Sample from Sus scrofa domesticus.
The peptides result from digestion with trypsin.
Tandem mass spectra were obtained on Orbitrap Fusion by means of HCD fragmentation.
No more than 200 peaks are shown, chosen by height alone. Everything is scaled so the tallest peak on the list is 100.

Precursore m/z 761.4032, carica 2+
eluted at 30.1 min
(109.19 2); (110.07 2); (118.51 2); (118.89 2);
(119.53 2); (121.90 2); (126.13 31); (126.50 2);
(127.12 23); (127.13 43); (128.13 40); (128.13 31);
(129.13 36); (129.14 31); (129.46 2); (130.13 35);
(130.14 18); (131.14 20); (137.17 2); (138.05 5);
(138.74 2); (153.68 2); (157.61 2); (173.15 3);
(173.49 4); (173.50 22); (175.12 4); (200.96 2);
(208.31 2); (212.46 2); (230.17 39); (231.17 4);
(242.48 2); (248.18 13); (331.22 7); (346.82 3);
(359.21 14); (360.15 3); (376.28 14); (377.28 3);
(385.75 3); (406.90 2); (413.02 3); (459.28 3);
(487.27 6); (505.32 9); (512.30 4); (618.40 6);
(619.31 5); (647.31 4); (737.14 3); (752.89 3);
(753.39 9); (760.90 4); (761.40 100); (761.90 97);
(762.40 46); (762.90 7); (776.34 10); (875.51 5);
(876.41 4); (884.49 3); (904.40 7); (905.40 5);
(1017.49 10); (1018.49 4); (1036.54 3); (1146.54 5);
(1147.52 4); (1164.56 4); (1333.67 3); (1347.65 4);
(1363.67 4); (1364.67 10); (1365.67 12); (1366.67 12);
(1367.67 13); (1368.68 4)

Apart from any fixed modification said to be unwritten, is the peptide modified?
Yes, the peptide is modified: a TMT 6/10/11-plex tag on the N-terminus, carbamidomethylation on C3 and a TMT 6/10/11-plex tag on K8.

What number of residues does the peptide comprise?
8 residues.

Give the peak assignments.
376.28 -> y1 +K(+229.16); 505.32 -> y2 +E; 618.40 -> y3 +I; 875.51 -> y5 +EQ; 359.21 -> b1 +(+229.16)-E; 487.27 -> b2 +Q; 647.31 -> b3 +C(+57.02); 776.34 -> b4 +E; 904.40 -> b5 +Q; 1017.49 -> b6 +I; 331.22 -> a1; 459.28 -> a2; 619.31 -> a3; 876.41 -> a5; 752.89 -> p-NH3++; 761.40 -> p++; 230.17 -> intact tag; 126.13 -> reporter; 127.12 -> reporter; 127.13 -> reporter; 128.13 -> reporter; 128.13 -> reporter; 129.13 -> reporter; 129.14 -> reporter; 130.13 -> reporter; 130.14 -> reporter; 131.14 -> reporter; 231.17 -> intact tag isotope; 377.28 -> y1 isotope; 761.90 -> p++ isotope; 762.40 -> p++ 2nd isotope; 762.90 -> p++ 3rd isotope; 905.40 -> b5 isotope; 1018.49 -> b6 isotope

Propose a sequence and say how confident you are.
1. (+229.16)-EQC(+57.02)EQIEK(+229.16)	0.99